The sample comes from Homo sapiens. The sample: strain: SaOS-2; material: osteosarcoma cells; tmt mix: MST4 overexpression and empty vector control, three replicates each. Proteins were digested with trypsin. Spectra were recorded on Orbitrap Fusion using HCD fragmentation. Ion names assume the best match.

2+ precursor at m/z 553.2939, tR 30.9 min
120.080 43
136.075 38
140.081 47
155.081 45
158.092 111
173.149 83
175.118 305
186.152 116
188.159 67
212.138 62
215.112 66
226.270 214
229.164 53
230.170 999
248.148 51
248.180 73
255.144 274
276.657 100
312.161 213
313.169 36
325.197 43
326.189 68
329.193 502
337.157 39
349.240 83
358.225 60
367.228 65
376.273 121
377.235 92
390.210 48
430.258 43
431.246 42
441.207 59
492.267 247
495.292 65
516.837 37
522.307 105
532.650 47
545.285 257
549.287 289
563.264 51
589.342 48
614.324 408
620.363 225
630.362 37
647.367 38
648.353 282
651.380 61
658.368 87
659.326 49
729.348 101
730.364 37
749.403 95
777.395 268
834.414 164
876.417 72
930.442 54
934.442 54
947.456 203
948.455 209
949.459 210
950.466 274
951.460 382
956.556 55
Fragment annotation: [(175.118, "y1"), (329.193, "y3"), (614.324, "y6"), (729.348, "y7"), (377.235, "b1"), (492.267, "b2"), (549.287, "b3"), (648.353, "b4"), (777.395, "b5"), (834.414, "b6"), (158.092, "y1-17"), (255.144, "y2-17"), (312.161, "y3-17"), (441.207, "y4-17"), (349.240, "a1"), (749.403, "a5"), (120.080, "imm F"), (230.170, "cleaved tag")]
Call: (+229.16)-FDGVEGPR, 99%
Chemical formula: C46[13C]4H77N12[15N]O15; Theoretical neutral mass: 1104.5767 Da; Bonds covered: 7 of 7; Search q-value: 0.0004; Residues the ladder does not order: none